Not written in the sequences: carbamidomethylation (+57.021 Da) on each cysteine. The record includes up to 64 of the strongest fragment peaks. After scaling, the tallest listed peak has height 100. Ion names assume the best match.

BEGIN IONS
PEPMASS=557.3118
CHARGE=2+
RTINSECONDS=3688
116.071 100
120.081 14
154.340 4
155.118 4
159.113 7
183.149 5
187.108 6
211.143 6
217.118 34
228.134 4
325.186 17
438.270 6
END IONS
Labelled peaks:
m/z 116.071: y1 +P
m/z 217.118: y2 +T
m/z 187.108: b2 +VS
m/z 159.113: a2
m/z 183.149: int. PL-CO
m/z 211.143: int. PL
m/z 228.134: int. LN
m/z 325.186: int. PLN
m/z 438.270: int. PLNL
Match: VSPLNLSSVTP
Posterior probability: 90%
PTMs: none; Molecular formula: C49H84N12O17; Share of listed intensity explained: 89%; Bonds covered: 3 of 10; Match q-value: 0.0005; Protein: Cell division cycle protein 23 homolog (CDC23, Q9UJX2); Position in protein: 587-597; Taxon: Homo sapiens; Neutral mass: 1112.609 Da

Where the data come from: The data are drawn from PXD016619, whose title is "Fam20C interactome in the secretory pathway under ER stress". The sample was sourced from Homo sapiens. Recorded for this sample: strain: HepG2; material: cells; genotype: FLAG-tagged Fam20C overexpression; extract: anti-FLAG immunoprecipitation, in-gel digest. Enzymatic digestion was performed using trypsin. For these measurements the instrument was Q Exactive and fragmentation was done by HCD.